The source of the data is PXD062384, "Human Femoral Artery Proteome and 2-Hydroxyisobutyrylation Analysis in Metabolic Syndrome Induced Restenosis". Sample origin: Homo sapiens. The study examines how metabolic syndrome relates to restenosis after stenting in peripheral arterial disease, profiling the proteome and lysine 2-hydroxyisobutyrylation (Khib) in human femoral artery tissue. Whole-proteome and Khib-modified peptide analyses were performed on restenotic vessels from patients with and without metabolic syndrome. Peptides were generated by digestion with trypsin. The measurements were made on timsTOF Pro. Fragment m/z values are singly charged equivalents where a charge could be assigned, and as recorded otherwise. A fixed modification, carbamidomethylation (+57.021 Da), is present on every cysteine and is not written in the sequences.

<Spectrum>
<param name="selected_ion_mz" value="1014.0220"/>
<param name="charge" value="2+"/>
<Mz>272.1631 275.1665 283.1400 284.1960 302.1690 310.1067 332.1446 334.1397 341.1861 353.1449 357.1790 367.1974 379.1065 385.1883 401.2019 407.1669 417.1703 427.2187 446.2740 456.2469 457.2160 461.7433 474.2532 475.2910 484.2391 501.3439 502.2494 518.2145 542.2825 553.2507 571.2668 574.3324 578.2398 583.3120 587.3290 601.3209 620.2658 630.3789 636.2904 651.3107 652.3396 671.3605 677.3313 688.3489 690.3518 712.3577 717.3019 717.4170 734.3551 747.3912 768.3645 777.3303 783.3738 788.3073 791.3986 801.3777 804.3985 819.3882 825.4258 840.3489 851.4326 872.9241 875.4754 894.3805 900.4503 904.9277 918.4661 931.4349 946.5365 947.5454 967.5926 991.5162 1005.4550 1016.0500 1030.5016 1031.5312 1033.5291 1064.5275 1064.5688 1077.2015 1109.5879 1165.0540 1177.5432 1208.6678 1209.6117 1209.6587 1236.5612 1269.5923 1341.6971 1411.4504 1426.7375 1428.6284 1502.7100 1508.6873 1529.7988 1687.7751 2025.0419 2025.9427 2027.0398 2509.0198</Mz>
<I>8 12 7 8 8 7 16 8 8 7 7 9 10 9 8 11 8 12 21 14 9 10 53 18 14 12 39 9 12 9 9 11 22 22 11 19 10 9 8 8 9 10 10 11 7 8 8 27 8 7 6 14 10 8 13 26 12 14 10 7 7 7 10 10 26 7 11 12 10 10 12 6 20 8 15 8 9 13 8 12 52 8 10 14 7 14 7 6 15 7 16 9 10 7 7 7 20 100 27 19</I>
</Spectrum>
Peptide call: ETTGIVSMVYTQSEILQK
ID confidence: 99%
Alternatives: none close
PTMs: none
Matched intensity: 31%
Bonds covered: 11 of 17
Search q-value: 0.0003
Protein: Vacuolar protein sorting-associated protein 45 (VPS45, Q9NRW7)
Species: Homo sapiens
Peak annotations:
- int TGI, 272.1631
- y2, 275.1665
- b3, 332.1446
- b5-H2O, 484.2391
- y4, 501.3439
- b5, 502.2494
- b6-H2O, 583.3120
- b6, 601.3209
- y5, 630.3789
- b7, 688.3489
- y6, 717.4170
- a8, 791.3986
- b8-H2O, 801.3777
- b8, 819.3882
- b9-H2O, 900.4503
- b9, 918.4661
- y8, 946.5365
- y8 M+1, 947.5454
- y9, 1109.5879
- y10, 1208.6678
- y12, 1426.7375
- b14-H2O, 1508.6873
- p, 2027.0398